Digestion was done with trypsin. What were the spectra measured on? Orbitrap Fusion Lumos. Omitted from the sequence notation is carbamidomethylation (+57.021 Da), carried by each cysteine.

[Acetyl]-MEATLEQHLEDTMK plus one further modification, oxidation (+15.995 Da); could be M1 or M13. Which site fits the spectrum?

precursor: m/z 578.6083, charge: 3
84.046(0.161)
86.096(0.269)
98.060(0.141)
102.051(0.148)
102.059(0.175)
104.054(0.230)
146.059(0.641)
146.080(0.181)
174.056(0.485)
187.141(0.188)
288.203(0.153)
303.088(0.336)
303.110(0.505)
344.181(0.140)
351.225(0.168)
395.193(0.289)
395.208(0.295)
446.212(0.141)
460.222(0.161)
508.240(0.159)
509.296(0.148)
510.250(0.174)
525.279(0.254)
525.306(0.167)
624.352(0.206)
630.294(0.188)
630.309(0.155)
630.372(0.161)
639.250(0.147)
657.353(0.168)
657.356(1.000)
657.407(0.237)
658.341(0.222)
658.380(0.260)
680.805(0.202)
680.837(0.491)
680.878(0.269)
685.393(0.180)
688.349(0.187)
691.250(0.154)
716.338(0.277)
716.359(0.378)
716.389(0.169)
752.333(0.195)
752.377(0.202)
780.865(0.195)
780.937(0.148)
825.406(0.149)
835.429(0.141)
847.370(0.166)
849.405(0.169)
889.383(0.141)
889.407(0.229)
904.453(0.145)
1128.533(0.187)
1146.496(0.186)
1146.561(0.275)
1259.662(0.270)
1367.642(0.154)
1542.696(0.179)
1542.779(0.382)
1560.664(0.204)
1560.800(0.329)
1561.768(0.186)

Fits M13, not M1: b(1) at 174.056, b(2) at 303.110 and y(11)^2 at 680.837. The modification is placed on M13, which gives [Acetyl]-MEATLEQHLEDTM[Oxidation]K.

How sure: 0.99
Interpreted peaks:
- 395.193: y(3)
- 639.250: y(5)
- 752.333: y(6)
- 889.407: y(7)
- 1146.496: y(9)
- 630.294: y(10)^2
- 680.837: y(11)^2
- 716.338: y(12)^2
- 1560.664: y(13)
- 780.865: y(13)^2
- 174.056: b(1)
- 303.110: b(2)
- 688.349: y(6)-64
- 825.406: y(7)-64
- 1128.533: y(9)-18
- 1542.696: y(13)-18
- 146.059: a(1)
- 344.181: int TLE
- 508.240: int LEQH
- 84.046: immonium E-18
- 86.096: immonium L/I
- 102.051: immonium E
- 104.054: immonium M